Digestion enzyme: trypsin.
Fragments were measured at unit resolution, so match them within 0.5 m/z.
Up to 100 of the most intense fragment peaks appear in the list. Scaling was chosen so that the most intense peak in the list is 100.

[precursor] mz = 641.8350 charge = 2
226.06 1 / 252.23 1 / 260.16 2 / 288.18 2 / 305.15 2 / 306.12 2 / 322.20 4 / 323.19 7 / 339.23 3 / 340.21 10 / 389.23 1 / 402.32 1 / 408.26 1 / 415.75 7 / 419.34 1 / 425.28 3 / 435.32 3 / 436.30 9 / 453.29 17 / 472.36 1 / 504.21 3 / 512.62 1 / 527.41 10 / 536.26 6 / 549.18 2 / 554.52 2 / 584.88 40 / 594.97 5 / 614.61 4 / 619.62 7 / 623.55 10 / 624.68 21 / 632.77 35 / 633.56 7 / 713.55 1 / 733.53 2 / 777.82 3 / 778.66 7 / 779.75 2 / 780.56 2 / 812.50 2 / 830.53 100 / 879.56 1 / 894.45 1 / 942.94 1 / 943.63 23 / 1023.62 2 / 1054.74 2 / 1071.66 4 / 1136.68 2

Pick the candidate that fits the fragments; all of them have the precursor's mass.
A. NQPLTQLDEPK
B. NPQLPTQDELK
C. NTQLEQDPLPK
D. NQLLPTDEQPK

Selected: B, NPQLPTQDELK.

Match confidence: 0.99
Matched peaks:
* 504.21 = y4
* 733.53 = y6
* 830.53 = y7
* 415.75 = y7^2
* 943.63 = y8
* 1071.66 = y9
* 584.88 = y10^2
* 340.21 = b3
* 453.29 = b4
* 1023.62 = b9
* 1136.68 = b10
* 812.50 = y7-18
* 527.41 = y9-18^2
* 322.20 = b3-18
* 323.19 = b3-17
* 435.32 = b4-18
* 436.30 = b4-17
* 425.28 = a4
* 632.77 = precursor-18^2